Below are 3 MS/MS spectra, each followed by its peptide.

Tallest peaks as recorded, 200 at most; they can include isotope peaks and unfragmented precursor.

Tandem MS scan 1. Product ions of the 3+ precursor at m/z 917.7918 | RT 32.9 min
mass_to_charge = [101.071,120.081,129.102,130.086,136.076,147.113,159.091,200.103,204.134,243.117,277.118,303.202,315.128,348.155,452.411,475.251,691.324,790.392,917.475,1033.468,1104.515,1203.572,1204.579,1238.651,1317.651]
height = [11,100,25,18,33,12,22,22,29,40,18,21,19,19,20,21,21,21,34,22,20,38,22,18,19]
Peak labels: y1+ (147.113); y2+ (204.134); y3+ (303.202); y5+ (475.251); y7+ (691.324); y8+ (790.392); y11+ (1104.515); b9+ (1033.468); b11+ (1203.572); y1-H2O+ (129.102); y1-NH3+ (130.086); internal AQ (200.103); internal NEA (315.128); immonium Q (101.071); immonium F (120.081); b11+ iso1 (1204.579)
Top hit: DSQEAQRFALGIFAINEAVESGDVGK
Confidence: 90%
PTMs: none | Elemental formula: C119H187N33O42 | Stretches of unproven order: D1-A9, L10-G11, I12-I15, N16-A18, E20-S21, G22-D23

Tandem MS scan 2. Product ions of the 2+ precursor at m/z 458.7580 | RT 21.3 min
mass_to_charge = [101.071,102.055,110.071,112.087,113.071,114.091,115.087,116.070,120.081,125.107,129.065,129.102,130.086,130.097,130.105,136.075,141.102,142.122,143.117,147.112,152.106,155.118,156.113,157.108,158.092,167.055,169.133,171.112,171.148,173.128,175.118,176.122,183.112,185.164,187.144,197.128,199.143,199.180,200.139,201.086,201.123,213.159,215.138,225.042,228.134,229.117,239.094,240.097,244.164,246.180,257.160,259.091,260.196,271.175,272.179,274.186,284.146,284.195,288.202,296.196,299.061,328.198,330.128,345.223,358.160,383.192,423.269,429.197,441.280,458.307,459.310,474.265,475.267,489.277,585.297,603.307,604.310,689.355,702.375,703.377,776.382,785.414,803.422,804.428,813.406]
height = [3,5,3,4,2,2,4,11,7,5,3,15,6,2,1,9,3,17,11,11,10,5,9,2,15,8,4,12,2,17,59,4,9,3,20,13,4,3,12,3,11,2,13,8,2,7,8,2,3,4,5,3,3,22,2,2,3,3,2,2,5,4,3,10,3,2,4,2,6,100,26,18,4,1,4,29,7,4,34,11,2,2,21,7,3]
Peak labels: y1+ (175.118); y2+ (274.186); y3+ (345.223); y4+ (474.265); y5+ (603.307); y6+ (702.375); y7+ (803.422); b2+ (215.138); y1-H2O+ (157.108); y1-NH3+ (158.092); y2-NH3+ (257.160); y3-NH3+ (328.198); y5-H2O+ (585.297); y7-H2O+ (785.414); b2-H2O+ (197.128); b3-H2O+ (296.196); a2+ (187.144); internal AV-CO (143.117); internal AV (171.112); internal TV-CO (173.128); internal TV-H2O (183.112); internal EA (201.086); internal TV (201.123); internal VE (229.117); internal EE (259.091); internal EEA (330.128); internal VEE (358.160); internal VEEA (429.197); immonium E (102.055); immonium R-NH3 (112.087); y1+ iso1 (176.122); y4+ iso1 (475.267); y5+ iso1 (604.310); y6+ iso1 (703.377); y7+ iso1 (804.428)
Top hit: LTVEEAVR
Confidence: 99%
PTMs: none | Elemental formula: C39H69N11O14 | Stretches of unproven order: none

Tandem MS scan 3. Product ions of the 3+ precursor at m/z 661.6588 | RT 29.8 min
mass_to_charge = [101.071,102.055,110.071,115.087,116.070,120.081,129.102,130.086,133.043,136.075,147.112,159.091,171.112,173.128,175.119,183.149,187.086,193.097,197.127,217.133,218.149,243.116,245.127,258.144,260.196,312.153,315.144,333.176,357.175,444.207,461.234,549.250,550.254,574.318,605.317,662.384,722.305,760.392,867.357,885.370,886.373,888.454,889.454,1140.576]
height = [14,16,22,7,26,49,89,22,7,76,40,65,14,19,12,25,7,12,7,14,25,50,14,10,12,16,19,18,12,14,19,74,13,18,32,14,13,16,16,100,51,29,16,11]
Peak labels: y1+ (147.112); y2+ (218.149); y3+ (333.176); y4+ (461.234); y5+ (574.318); y6+ (760.392); y8+ (888.454); b7+ (885.370); y1-H2O+ (129.102); y1-NH3+ (130.086); y4-NH3+ (444.207); b7-H2O+ (867.357); internal LG (171.112); internal GAW (315.144); internal LQD (357.175); immonium Q (101.071); immonium E (102.055); immonium Y (136.075); immonium W (159.091); b7+ iso1 (886.373); y8+ iso1 (889.454)
Top hit: YYRESADPLGAWLQDAK
Confidence: 99%
PTMs: none | Elemental formula: C90H131N23O28 | Organism: Equus caballus | Stretches of unproven order: Y1-D7, P8-L9, G10-A11

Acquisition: Biological source: Equus caballus. Digest: trypsin. Measurements were performed with Q Exactive as the instrument.